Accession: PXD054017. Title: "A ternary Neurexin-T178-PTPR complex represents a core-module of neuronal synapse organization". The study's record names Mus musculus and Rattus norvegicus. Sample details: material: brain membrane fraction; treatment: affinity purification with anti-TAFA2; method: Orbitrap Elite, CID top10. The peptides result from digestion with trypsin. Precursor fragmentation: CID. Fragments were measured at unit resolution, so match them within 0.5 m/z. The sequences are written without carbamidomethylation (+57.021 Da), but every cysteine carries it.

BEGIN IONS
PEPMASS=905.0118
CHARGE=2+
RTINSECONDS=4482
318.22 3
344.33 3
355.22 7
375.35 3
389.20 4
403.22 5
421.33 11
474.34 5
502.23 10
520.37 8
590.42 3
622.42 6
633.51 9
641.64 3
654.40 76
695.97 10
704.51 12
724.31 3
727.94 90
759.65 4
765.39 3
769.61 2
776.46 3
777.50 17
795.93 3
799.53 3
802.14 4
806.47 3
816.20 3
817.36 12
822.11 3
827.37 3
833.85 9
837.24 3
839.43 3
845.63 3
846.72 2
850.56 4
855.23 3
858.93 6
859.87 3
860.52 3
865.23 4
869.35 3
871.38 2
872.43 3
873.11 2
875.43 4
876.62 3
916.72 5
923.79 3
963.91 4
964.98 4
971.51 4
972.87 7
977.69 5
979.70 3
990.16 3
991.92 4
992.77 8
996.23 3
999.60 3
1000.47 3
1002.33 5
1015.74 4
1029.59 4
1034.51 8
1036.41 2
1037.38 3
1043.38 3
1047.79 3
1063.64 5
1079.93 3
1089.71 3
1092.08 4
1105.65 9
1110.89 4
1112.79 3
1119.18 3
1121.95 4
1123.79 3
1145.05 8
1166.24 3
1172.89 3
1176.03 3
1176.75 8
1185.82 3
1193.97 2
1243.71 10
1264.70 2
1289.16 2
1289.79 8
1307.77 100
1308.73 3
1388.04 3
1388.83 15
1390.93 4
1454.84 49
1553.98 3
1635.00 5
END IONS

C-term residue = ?
Arginine [R].

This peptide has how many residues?
It contains 16 residues.

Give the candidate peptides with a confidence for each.
1) AAIVFPM[Oxidation]M[Oxidation]VLALVFVR 0.99

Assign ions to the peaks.
- 421.33: y3
- 520.37: y4
- 633.51: y5
- 704.51: y6
- 916.72: y8
- 1063.64: y9
- 1307.77: y11
- 654.40: y11^2
- 1454.84: y12
- 727.94: y12^2
- 1553.98: y13
- 777.50: y13^2
- 833.85: y14^2
- 355.22: b4
- 502.23: b5
- 1105.65: b10
- 1176.75: b11
- 1289.79: b12
- 1388.83: b13
- 1635.00: b15
- 799.53: y7-H2O
- 875.43: b8-H2O
- 474.34: a5
- 876.62: b8-H2O+i
- 1308.73: y11+i

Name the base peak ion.
The peak at m/z 1307.77 comes from y11, that is, the last 11 residues (PMMVLALVFVR), charge 1+.